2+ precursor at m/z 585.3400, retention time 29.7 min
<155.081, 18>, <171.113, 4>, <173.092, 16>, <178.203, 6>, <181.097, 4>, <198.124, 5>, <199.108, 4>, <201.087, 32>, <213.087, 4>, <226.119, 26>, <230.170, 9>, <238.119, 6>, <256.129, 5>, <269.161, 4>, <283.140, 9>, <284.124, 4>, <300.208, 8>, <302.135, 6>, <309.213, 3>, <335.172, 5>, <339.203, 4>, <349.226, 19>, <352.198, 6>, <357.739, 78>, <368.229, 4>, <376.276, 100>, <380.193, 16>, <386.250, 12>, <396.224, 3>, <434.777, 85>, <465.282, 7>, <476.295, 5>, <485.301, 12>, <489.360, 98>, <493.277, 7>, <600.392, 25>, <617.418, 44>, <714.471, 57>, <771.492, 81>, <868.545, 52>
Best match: AETPGPQIK(tmt), almost certain
Mods: a TMT 6/10/11-plex tag on K9
Molecular formula: C49[13C]4H89N12[15N]O16
Theoretical neutral mass: 1168.6655 Da
Precursor mass error: -0.0 ppm
Bond coverage: 7 of 8
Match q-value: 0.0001
Taxon: Mus musculus
Order not fixed by the main ion series: A1-E2
What each peak is: 376.276 y1, 489.360 y2, 617.418 y3, 714.471 y4, 357.739 y4(2+), 771.492 y5, 386.250 y5(2+), 868.545 y6, 434.777 y6(2+), 485.301 y7(2+), 201.087 b2, 302.135 b3, 600.392 y3-17, 349.226 y4-17(2+), 476.295 y7-18(2+), 284.124 b3-18, 173.092 a2, 155.081 internal-PG, 171.113 internal-TP-28, 181.097 internal-TP-18, 198.124 internal-PQ-28, 199.108 internal-TP, 226.119 internal-PQ, 238.119 internal-TPG-18, 256.129 internal-TPG, 283.140 internal-GPQ, 339.203 internal-PQI, 380.193 internal-PGPQ, 396.224 internal-GPQI, 493.277 internal-PGPQI, 230.170 whole tag

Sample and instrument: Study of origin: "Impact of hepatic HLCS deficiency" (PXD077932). Organism: Mus musculus. Conditions of this sample: run type: fraction series; material: liver; genotype: Hlcs floxed; time: 24 h fasted; tmt mix: eGFP-injected control and iCre-injected Hlcs liver knockout; fraction: 10. Protease used: trypsin. The mass spectrometer used was Orbitrap Fusion Lumos, with HCD as the fragmentation method.